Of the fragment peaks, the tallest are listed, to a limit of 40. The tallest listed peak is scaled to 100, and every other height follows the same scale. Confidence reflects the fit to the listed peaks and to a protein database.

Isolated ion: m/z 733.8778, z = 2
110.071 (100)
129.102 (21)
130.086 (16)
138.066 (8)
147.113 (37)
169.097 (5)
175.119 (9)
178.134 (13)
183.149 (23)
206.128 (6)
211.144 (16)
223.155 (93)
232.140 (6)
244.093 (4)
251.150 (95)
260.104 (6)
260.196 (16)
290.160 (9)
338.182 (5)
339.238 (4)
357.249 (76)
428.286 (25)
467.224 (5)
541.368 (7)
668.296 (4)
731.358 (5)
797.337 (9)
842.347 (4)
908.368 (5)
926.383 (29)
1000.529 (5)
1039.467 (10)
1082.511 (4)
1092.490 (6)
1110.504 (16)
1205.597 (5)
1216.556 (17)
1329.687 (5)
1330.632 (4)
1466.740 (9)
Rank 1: HLSESNEELAPLK (confidence 0.99)
PTMs: none
Formula: C63H103N17O23
Cleavages seen: 11 of 12
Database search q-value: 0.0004
Observed mass: 1465.741 Da
Residues whose order the peaks leave open: S5-N6
Peaks accounted for:
110.071 → Imm-H
129.102 → y1-H2O
130.086 → y1-NH3
147.113 → y1
169.097 → internal-AP
183.149 → internal-PL-CO
211.144 → internal-PL
223.155 → a2
244.093 → internal-NE
251.150 → b2
260.196 → y2
338.182 → b3
339.238 → y3-H2O
357.249 → y3
428.286 → y4
467.224 → b4
541.368 → y5
668.296 → b6
797.337 → b7
908.368 → b8-H2O
926.383 → b8
1000.529 → y9
1039.467 → b9
1082.511 → a10
1092.490 → b10-H2O
1110.504 → b10
1329.687 → y12
1466.740 → p

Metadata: The study covers Spodoptera frugiperda and Trichoplusia ni. Sample conditions: strain: Sf21; material: cells; extract: tryptic peptides, high pH reversed-phase prefractionated; method: MaxQuant Andromeda peak list, HCD FTMS. Proteolysis was carried out with trypsin. Charge deconvolution was applied to those fragments whose charge was readable.